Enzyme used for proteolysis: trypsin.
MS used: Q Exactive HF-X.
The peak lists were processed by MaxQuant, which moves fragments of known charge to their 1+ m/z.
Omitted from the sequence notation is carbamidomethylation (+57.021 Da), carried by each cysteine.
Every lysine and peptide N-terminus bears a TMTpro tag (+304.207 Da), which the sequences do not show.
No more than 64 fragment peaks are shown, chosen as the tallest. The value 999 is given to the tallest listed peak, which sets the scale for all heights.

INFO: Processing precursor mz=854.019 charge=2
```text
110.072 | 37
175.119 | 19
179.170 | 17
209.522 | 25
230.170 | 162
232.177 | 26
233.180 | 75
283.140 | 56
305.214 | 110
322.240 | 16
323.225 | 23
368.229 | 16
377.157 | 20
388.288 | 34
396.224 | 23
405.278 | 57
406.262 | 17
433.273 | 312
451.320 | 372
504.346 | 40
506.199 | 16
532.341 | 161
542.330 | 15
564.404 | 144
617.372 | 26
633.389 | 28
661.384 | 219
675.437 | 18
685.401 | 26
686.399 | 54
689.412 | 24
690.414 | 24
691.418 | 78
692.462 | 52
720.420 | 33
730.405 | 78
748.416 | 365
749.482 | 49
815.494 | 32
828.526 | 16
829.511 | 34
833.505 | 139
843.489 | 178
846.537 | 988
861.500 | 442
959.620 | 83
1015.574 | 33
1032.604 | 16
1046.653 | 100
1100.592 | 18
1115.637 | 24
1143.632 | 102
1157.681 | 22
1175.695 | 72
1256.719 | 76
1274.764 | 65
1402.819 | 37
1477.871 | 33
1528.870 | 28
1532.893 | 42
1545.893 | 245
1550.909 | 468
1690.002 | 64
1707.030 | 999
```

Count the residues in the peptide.
It contains 10 residues.

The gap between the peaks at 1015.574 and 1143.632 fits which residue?
The gap equals 128.058 and corresponds to glutamine (Q), which has a residue mass of 128.059.

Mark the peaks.
451.320 (y1), 564.404 (y2), 692.462 (y3), 749.482 (y4), 846.537 (y5), 959.620 (y6), 1046.653 (y7), 1175.695 (y8), 1274.764 (y9), 433.273 (b1), 532.341 (b2), 661.384 (b3), 748.416 (b4), 861.500 (b5), 1015.574 (b7), 1143.632 (b8), 1256.719 (b9), 675.437 (y3-NH3), 829.511 (y5-NH3), 1157.681 (y8-H2O), 730.405 (b4-H2O), 843.489 (b5-H2O), 405.278 (a1), 504.346 (a2), 633.389 (a3), 720.420 (a4), 833.505 (a5), 1115.637 (a8), 1707.030 (parent), 283.140 (internal-PGQ), 396.224 (internal-LPGQ), 305.214 (tag ion)

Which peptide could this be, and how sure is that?
QVESLPGQIK
Probability correct: 99%

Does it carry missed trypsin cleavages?
Missed cleavages: none.

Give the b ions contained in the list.
b1, b2, b3, b4, b5, b7, b8 and b9.